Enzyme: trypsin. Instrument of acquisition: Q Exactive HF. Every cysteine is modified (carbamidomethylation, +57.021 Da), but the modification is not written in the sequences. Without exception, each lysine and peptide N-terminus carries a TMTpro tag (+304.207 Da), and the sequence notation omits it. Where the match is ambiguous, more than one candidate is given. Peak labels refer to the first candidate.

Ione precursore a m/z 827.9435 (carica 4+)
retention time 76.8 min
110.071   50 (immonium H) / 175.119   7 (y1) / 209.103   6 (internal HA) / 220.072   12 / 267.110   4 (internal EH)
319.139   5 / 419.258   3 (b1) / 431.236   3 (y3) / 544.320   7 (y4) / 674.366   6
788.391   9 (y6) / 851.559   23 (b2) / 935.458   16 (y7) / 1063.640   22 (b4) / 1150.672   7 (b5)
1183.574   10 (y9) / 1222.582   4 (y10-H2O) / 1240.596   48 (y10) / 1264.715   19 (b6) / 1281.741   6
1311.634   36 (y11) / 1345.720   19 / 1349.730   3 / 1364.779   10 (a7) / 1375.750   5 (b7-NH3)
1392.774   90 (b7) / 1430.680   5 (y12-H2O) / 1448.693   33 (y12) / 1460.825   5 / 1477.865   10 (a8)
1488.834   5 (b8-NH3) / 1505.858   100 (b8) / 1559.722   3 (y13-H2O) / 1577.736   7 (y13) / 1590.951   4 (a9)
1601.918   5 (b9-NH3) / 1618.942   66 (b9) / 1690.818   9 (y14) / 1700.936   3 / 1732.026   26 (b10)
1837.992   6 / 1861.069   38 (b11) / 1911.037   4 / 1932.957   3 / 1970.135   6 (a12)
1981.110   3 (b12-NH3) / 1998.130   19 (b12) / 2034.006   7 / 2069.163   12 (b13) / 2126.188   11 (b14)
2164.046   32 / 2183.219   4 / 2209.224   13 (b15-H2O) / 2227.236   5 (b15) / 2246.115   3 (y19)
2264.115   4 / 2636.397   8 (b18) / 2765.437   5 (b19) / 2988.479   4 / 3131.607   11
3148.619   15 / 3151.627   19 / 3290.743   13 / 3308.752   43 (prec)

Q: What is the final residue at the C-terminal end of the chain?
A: Arginine, written R.

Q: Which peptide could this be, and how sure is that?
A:
1. NKPDSNQLILEHAGTFFDEIQQR - firm, 99%

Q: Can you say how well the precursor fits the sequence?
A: Calc. m/z 827.9434, error +0.1 ppm.

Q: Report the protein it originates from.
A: Kalirin (Kalrn, P97924), residues 1351 to 1373.

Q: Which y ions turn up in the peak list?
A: y1, y3, y4, y6, y7, y9, y10, y11, y12, y13, y14 and y19.